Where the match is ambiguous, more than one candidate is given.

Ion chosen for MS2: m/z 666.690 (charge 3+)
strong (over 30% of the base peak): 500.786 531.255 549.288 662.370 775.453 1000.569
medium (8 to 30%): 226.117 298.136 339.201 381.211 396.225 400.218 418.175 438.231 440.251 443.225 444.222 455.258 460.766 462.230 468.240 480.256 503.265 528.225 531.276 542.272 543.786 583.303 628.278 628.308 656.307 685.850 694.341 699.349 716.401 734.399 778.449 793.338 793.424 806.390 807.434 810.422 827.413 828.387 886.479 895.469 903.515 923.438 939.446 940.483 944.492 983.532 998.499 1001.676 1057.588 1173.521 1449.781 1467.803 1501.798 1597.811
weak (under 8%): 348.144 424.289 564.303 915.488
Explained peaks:
226.117  int. PQ
339.201  int. PQI
396.225  int. LGPQ
400.218  b4
500.786  y9²⁺
503.265  a5
531.255  b5
531.276  y5-H2O
549.288  y5
628.308  b6
662.370  y6
699.349  b7
734.399  y14²⁺
775.453  y7
828.387  b8
886.479  y8-NH3
903.515  y8
940.483  y18-NH3²⁺
983.532  y9-NH3
998.499  b10
1000.569  y9
1057.588  y10
1449.781  b14
1467.803  y14
Rank 1: TAINMPAELGPQIITAETK
Confidence: 99%
Explained intensity: 57%
Order not fixed by the main ion series: T1-N4, T15-K19

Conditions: Digestion was done with trypsin. Which instrument? timsTOF Pro.